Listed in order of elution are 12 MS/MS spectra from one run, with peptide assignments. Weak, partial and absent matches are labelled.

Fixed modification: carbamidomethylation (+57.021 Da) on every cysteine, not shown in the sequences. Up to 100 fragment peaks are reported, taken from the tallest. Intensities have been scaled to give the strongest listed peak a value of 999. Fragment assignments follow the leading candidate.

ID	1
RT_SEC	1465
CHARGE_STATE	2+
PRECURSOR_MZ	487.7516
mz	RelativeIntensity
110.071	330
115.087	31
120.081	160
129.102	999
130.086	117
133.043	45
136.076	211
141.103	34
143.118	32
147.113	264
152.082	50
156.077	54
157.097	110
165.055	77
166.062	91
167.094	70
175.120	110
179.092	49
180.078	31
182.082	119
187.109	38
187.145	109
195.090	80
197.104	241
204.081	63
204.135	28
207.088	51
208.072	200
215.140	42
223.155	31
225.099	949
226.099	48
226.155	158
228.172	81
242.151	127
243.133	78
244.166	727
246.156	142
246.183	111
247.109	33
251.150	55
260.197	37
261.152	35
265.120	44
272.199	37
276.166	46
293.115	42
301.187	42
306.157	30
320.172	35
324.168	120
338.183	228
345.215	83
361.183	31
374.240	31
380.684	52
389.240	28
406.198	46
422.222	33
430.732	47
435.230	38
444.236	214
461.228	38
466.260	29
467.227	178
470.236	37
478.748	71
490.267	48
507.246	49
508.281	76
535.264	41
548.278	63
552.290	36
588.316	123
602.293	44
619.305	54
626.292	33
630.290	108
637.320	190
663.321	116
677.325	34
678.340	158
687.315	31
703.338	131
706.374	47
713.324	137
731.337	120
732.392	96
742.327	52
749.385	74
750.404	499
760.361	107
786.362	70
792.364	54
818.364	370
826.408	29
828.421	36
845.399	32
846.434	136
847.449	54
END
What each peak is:
* 129.102 = y1-H2O
* 225.099 = b2
* 244.166 = y2
* 750.404 = y6
* 110.071 = H immonium
* 147.113 = y1
* 197.104 = a2
* 338.183 = b3
* 444.236 = y7^2
* 136.076 = Y immonium
* 637.320 = y5
* 467.227 = b4
* 226.155 = y2-H2O
* 713.324 = b6-H2O
* 703.338 = a6
* 731.337 = b6
* 130.086 = y1-NH3
* 630.290 = b5
* 732.392 = y6-H2O
* 345.215 = y3
* 243.133 = int LE
* 508.281 = y4
* 478.748 = precursor-H2O^2
* 251.150 = int HL
* 619.305 = y5-H2O
* 207.088 = b2-H2O
* 507.246 = int LEYT
* 490.267 = y4-H2O
* 406.198 = int LEY
* 265.120 = int YT
* 602.293 = a5
* 215.140 = int LE-CO
* 293.115 = int EY
* 435.230 = y7-H2O^2
* 320.172 = b3-H2O
* 247.109 = int YT-H2O
* 223.155 = int HL-CO
Top hit: SHLEYTPK
P(correct): 99%

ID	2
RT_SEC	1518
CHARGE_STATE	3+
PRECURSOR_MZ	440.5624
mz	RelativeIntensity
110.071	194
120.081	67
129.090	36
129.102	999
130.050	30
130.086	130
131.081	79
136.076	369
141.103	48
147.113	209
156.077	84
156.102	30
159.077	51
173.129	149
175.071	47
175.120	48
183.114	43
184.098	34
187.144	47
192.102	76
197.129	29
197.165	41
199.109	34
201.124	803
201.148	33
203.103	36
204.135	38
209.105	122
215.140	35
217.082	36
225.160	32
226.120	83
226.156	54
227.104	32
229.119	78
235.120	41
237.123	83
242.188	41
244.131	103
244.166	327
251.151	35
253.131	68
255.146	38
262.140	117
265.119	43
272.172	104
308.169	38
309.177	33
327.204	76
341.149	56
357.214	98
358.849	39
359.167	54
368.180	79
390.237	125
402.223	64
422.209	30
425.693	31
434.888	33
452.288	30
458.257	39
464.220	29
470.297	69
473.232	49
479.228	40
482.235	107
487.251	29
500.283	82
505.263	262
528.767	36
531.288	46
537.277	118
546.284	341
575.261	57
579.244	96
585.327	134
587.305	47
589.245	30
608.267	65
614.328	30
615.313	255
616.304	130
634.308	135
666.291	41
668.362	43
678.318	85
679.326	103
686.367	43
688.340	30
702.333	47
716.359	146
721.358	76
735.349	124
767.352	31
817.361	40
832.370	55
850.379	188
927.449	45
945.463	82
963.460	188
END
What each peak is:
* 129.102 = y1-H2O
* 201.124 = a2
* 546.284 = y10^2
* 147.113 = y1
* 850.379 = y8
* 585.327 = b5
* 130.086 = y1-NH3
* 735.349 = y7
* 537.277 = y10-H2O^2
* 357.214 = int LKD
* 368.180 = y7^2
* 229.119 = b2
* 470.297 = b4
* 832.370 = y8-H2O
* 587.305 = y11-NH3^2
* 458.257 = y4-H2O
* 434.888 = precursor-NH3^3
* 425.693 = y8^2
* 452.288 = b4-H2O
Top hit: EVLKDGSDDLTK
P(correct): 60%
Could also be: EVKLDGSDDLTK 5%; anything else 35%
The order of two neighbouring residues is in doubt.

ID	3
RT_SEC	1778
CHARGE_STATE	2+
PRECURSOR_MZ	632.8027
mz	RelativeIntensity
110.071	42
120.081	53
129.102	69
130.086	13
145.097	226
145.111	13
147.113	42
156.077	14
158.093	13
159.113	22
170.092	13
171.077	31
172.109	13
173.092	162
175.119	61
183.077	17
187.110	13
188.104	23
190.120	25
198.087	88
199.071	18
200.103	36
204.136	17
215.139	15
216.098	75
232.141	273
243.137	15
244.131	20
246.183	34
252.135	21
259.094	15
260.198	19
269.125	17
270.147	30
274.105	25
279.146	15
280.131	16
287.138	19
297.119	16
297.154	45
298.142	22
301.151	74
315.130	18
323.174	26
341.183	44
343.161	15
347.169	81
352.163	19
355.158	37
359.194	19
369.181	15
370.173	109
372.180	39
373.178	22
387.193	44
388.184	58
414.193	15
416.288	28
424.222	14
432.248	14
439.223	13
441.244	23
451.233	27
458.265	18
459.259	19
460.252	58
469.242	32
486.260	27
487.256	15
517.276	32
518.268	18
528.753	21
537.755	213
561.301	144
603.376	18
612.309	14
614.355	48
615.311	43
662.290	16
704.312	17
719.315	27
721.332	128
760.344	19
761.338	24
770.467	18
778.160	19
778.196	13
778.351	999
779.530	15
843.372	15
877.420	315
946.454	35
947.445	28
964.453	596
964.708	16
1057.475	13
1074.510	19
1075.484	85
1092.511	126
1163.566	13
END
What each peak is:
* 778.351 = y7
* 964.453 = y9
* 877.420 = y8
* 232.141 = y2
* 145.097 = a2
* 537.755 = y10-H2O^2
* 173.092 = b2
* 561.301 = y5
* 721.332 = y6
* 1092.511 = y10
* 370.173 = b4-H2O
* 198.087 = int QS-H2O
* 1075.484 = y10-NH3
* 347.169 = y3
* 216.098 = int QS
* 301.151 = b3
* 175.119 = y1
* 460.252 = y4
* 388.184 = b4
* 200.103 = int AQ
* 469.242 = b5-H2O
* 188.104 = int QS-CO
* 159.113 = int SV-CO
* 244.131 = int SVG
* 760.344 = y7-H2O
* 352.163 = y6-H2O^2
* 1074.510 = y10-H2O
* 287.138 = int AQS
* 459.259 = a5
* 269.125 = int AQS-H2O
* 704.312 = b7
* 215.139 = int TI
* 487.256 = b5
* 187.110 = int SV
* 158.093 = y1-NH3
* 172.109 = int AQ-CO
Top hit: TAQSVGCTIDGR
P(correct): 99%

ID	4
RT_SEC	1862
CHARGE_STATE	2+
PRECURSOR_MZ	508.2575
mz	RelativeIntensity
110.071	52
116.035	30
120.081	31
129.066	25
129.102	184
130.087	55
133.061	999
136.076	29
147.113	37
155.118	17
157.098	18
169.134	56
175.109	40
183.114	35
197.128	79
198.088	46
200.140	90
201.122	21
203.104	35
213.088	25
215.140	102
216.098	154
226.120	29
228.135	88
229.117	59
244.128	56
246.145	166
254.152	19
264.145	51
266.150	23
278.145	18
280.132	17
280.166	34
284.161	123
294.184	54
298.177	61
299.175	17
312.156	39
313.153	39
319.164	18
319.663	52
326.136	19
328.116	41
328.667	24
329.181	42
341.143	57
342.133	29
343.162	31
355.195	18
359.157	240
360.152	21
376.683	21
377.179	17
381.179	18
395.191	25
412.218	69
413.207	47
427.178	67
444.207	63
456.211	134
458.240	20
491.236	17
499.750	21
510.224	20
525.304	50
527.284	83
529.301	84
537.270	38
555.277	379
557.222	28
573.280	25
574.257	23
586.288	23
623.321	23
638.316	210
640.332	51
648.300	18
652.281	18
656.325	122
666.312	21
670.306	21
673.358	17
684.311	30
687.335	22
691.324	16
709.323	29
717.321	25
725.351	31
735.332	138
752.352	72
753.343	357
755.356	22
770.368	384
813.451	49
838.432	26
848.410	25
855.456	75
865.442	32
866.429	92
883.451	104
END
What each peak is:
* 133.061 = y1
* 770.368 = b7
* 555.277 = b5
* 753.343 = b7-NH3
* 359.157 = b3
* 638.316 = b6-H2O
* 246.145 = y2
* 216.098 = int TN
* 456.211 = b4
* 656.325 = b6
* 883.451 = b8
* 866.429 = b8-NH3
* 228.135 = y2-H2O
* 527.284 = a5
* 197.128 = int PV
* 855.456 = a8
* 752.352 = b7-H2O
* 412.218 = int PVTN
* 444.207 = y4-NH3
* 298.177 = int PVT
* 229.117 = y2-NH3
* 341.143 = b3-H2O
* 169.134 = int PV-CO
* 244.128 = b2
* 319.663 = b6-H2O^2
* 640.332 = y6-NH3
* 525.304 = int PVTNL
* 198.088 = int TN-H2O
* 329.181 = int TNL
* 328.116 = int DDP
* 312.156 = int DPV
* 537.270 = b5-H2O
* 183.114 = int VT-H2O
* 280.166 = int PVT-H2O
* 865.442 = b8-H2O
* 343.162 = y3-NH3
* 116.035 = y1-NH3
* 342.133 = b3-NH3
* 226.120 = b2-H2O
* 213.088 = int DP
* 328.667 = b6^2
* 755.356 = y7-NH3
* 376.683 = b7-H2O^2
* 201.122 = int VT
* 278.145 = b5^2
* 377.179 = b7-NH3^2
Top hit: KDDPVTNLN
P(correct): 99%

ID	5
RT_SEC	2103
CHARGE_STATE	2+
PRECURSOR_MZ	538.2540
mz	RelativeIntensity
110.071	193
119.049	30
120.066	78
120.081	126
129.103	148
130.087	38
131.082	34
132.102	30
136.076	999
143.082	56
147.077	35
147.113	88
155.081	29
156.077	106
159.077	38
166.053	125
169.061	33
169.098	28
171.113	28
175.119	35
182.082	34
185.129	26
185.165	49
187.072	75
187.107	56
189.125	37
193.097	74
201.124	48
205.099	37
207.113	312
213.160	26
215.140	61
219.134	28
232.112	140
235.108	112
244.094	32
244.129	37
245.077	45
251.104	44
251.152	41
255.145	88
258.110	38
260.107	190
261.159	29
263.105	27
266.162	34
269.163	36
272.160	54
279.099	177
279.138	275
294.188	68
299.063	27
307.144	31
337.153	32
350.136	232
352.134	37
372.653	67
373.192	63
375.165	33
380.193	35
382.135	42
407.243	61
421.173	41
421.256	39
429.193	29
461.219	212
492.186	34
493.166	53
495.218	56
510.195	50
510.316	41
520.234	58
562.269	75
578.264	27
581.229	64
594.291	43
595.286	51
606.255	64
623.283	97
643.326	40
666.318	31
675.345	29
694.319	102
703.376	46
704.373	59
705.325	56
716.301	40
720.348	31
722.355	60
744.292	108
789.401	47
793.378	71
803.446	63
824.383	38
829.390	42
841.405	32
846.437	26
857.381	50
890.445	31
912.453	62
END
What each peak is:
* 136.076 = Y immonium
* 207.113 = a2
* 110.071 = H immonium
* 235.108 = b2
* 744.292 = b6
* 120.066 = y1
* 372.653 = b6^2
* 495.218 = int DEHL
* 510.195 = int QDEH
* 857.381 = b7
* 201.124 = y2-H2O
* 829.390 = a7
* 382.135 = int DEH
* 716.301 = a6
* 824.383 = y7-NH3
* 380.193 = int EHL
* 841.405 = y7
* 429.193 = b7^2
* 219.134 = y2
Top hit: YAQDEHLVT
P(correct): 25%
Could also be: anything else 75%

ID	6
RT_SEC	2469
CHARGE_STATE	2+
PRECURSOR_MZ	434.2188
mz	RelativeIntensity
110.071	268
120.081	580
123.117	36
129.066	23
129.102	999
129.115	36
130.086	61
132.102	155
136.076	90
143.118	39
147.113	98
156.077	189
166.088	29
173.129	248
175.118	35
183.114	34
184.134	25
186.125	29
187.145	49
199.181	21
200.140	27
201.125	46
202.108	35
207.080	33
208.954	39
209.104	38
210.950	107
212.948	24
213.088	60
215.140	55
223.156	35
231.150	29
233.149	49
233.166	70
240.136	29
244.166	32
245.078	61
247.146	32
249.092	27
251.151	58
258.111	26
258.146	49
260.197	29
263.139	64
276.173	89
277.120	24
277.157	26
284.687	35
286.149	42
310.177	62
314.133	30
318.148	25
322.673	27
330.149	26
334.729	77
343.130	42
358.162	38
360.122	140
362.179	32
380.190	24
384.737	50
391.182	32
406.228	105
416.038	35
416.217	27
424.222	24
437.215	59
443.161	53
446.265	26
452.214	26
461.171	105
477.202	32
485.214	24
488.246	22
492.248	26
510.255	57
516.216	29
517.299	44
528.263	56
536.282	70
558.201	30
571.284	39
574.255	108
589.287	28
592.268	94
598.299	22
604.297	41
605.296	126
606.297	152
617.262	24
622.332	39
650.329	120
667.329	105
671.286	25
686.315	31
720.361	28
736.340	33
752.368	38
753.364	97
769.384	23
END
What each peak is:
* 120.081 = F immonium
* 132.102 = y1
* 574.255 = y5-H2O
* 592.268 = y5
* 276.173 = b2
* 215.140 = y2-H2O
* 233.149 = y2
* 736.340 = b6
* 362.179 = y3-H2O
* 477.202 = y4-H2O
* 720.361 = y6
* 318.148 = b5^2
* 380.190 = y3
* 488.246 = b4
Top hit: FKPDM(ox)TL
P(correct): 55%
Could also be: anything else 45%

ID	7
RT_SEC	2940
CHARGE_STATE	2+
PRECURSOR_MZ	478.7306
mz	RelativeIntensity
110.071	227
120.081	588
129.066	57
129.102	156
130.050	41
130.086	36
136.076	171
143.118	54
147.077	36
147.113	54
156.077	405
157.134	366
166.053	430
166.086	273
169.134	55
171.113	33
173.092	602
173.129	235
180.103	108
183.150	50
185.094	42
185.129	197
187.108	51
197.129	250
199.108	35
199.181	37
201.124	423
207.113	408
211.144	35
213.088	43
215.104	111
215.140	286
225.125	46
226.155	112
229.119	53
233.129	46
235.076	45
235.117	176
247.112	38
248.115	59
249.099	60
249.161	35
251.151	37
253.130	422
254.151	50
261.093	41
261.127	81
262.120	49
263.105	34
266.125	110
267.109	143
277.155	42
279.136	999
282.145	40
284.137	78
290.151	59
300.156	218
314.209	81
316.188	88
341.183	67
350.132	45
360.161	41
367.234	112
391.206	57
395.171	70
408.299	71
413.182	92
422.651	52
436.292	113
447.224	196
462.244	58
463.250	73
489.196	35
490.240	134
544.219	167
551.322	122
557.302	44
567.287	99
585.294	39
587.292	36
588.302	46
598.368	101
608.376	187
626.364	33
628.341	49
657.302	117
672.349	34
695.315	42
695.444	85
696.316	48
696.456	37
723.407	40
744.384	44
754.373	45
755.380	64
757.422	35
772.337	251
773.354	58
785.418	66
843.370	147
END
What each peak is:
* 156.077 = y1
* 157.134 = a2
* 772.337 = y6
* 110.071 = H immonium
* 300.156 = b3
* 185.129 = b2
* 544.219 = y4
* 843.370 = y7
* 267.109 = y2-NH3
* 657.302 = y5
* 266.125 = y2-H2O
* 413.182 = y3
* 284.137 = y2
* 395.171 = y3-H2O
* 360.161 = int DLM
* 282.145 = b3-H2O
Top hit: LADLMEQH
P(correct): 99%

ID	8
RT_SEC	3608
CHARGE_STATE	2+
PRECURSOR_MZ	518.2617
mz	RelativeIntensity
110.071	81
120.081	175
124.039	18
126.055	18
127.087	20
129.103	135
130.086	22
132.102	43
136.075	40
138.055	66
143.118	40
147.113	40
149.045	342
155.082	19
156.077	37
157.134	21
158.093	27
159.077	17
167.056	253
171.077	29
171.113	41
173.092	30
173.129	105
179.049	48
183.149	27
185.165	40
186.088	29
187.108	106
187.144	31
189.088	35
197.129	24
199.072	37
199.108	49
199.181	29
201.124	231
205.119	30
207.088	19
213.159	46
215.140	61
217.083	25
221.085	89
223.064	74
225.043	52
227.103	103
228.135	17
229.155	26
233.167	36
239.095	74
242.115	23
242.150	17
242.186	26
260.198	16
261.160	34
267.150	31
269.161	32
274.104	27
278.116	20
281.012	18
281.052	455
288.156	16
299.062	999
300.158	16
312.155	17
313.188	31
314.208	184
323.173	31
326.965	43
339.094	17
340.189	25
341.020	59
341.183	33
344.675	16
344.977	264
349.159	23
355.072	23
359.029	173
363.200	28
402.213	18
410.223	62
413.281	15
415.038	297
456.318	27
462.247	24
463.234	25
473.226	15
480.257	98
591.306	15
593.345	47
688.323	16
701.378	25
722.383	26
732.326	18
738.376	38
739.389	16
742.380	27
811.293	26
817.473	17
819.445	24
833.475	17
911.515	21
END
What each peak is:
* 480.257 = y4
* 110.071 = H immonium
* 410.223 = y7^2
* 593.345 = y5
* 132.102 = y1
* 199.072 = b2-H2O
* 189.088 = a2
* 269.161 = y2
* 722.383 = y6
* 463.234 = y4-NH3
* 217.083 = b2
* 819.445 = y7
* 462.247 = y4-H2O
Top hit: ESPELPNHL
P(correct): 85%
Could also be: anything else 15%

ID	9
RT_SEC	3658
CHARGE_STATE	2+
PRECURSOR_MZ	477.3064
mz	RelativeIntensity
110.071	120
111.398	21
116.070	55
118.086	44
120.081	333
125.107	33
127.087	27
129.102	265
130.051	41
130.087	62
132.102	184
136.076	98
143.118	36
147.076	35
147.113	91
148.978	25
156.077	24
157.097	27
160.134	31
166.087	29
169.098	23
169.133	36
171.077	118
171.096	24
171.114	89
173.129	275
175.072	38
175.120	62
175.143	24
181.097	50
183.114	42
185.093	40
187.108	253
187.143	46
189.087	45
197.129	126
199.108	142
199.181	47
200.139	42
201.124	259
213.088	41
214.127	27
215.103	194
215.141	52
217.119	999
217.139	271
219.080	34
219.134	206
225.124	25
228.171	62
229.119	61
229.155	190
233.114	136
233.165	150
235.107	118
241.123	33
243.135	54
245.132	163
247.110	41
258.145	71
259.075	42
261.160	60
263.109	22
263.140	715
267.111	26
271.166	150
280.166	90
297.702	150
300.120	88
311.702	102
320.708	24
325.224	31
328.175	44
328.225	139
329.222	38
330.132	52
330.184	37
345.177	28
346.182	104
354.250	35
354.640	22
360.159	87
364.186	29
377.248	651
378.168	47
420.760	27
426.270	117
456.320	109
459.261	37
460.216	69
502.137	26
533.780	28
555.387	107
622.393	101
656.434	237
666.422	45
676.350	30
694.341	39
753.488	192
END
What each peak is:
* 377.248 = y7^2
* 173.129 = a2
* 201.124 = b2
* 656.434 = y6
* 753.488 = y7
* 132.102 = y1
* 328.225 = y3
* 426.270 = int PTVK
* 456.320 = y4
* 555.387 = y5
* 622.393 = int PTVKPV
* 280.166 = b3-H2O
* 183.114 = b2-H2O
* 325.224 = int VKP
* 420.760 = y8^2
Top hit: LSPTVKPVL
P(correct): 99%

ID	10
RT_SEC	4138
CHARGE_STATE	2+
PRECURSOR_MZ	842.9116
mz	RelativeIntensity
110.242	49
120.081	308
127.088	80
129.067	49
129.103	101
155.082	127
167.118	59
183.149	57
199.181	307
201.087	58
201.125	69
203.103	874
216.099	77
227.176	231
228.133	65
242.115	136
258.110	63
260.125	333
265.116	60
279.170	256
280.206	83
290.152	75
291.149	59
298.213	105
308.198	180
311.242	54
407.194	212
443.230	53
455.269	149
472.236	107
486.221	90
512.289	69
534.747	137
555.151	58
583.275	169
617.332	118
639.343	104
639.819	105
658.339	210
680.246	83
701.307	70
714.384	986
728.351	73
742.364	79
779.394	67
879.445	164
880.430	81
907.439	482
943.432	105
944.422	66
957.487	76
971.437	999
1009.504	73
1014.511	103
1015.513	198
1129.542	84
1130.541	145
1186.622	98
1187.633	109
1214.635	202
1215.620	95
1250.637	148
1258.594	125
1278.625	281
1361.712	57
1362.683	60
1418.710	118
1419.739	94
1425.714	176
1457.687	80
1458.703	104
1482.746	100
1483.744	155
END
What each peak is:
* 971.437 = b9
* 714.384 = y7
* 203.103 = y2
* 907.439 = b9-CH4SO
* 260.125 = y3
* 120.081 = F immonium
* 1278.625 = b12
* 407.194 = y4
* 1214.635 = b12-CH4SO
* 308.198 = int PPI
* 1425.714 = b13
* 583.275 = b11^2
* 455.269 = int PPIF
* 1250.637 = a12
* 534.747 = b10^2
* 242.115 = y3-H2O
* 155.082 = int GP
* 617.332 = y6
* 639.819 = b12^2
* 486.221 = b9^2
* 127.088 = int GP-CO
* 701.307 = b6
* 512.289 = int PPIFG
* 258.110 = int DAA
Top hit: GQM(ox)RPDAAQPPIFGPS
P(correct): 90%

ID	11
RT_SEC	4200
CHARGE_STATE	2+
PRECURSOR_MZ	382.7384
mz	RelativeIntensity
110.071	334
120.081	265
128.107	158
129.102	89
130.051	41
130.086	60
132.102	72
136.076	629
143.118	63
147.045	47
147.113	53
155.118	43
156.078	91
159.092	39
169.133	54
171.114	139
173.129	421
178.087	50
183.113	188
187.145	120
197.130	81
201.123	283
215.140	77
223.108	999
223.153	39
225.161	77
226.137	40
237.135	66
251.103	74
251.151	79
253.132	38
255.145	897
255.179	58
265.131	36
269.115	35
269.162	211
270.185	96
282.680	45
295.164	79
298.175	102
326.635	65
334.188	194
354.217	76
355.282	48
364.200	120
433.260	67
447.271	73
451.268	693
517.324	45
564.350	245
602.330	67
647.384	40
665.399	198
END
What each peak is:
* 255.145 = y2
* 173.129 = a2
* 110.071 = H immonium
* 201.123 = b2
* 564.350 = y5
* 183.113 = b2-H2O
* 298.175 = b3
* 270.185 = a3
* 156.078 = y1
* 354.217 = y3
* 237.135 = y2-H2O
* 282.680 = y5^2
Top hit: SIPIVVH
P(correct): 95%

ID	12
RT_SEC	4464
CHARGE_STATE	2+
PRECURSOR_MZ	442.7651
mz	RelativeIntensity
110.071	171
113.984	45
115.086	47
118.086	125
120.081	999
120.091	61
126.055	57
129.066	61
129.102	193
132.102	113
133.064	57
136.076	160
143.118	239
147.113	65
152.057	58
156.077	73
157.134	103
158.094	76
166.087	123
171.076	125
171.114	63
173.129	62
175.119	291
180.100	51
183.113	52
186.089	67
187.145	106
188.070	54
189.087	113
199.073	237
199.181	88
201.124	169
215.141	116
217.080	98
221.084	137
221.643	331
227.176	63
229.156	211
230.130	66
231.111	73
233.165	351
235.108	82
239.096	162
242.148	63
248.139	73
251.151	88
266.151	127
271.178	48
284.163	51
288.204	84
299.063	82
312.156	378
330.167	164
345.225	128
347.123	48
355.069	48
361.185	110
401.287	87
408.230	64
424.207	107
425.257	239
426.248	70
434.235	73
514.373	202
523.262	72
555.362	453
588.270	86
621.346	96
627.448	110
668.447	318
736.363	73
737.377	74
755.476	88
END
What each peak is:
* 555.362 = y5
* 312.156 = b3-H2O
* 221.643 = y4^2
* 668.447 = y6
* 175.119 = y1
* 199.073 = b2-H2O
* 330.167 = b3
* 345.225 = y3
* 189.087 = a2
* 217.080 = b2
* 755.476 = y7
* 288.204 = y2
* 158.094 = y1-NH3
* 271.178 = y2-NH3
Top hit: ESLLPGIR
P(correct): 99%

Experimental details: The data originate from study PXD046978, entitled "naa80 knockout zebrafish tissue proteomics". Organism of origin: Danio rerio. Recorded for this sample: material: gut; genotype: wild type. The enzyme used for digestion was trypsin. The instrument was Orbitrap Exploris 480, and the fragmentation method was HCD.